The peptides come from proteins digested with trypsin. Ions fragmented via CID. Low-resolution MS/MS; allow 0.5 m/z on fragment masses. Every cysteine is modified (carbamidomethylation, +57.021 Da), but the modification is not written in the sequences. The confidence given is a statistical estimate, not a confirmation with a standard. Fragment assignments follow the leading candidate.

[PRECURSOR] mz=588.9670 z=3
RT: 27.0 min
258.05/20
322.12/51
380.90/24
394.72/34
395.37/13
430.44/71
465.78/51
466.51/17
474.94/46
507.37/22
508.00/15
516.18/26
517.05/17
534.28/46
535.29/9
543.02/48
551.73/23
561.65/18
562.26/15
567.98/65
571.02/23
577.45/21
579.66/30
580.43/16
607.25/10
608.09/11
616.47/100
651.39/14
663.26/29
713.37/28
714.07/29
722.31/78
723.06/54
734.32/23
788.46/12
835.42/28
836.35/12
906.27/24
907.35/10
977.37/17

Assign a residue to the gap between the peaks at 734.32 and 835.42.
Subtraction gives 101.10, which matches the residue mass of threonine (T) (101.05).

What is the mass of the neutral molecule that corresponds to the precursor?
1763.879 Da, from (m/z − 1.00728) × 3.

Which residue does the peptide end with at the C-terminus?
Arginine, R.

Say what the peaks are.
y2: 322.12
y4: 534.28
y5: 663.26
y6: 734.32
y7: 835.42
y8: 906.27
y9: 977.37
b6: 651.39
b7: 788.46
b7++: 394.72
b8++: 430.44
b9++: 465.78
b11++: 551.73
b12++: 616.47
b14++: 722.31
b10-H2O++: 507.37
b11-H2O++: 543.02
b14-H2O++: 713.37
y4-H2O or b10++: 516.18
y4 isotope: 535.29
y7 isotope: 836.35
y8 isotope: 907.35

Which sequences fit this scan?
#1 NGRLPLHAATAEPDM[Oxidation]R | 0.99

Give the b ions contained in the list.
b6, b7, b8, b9, b11, b12 and b14.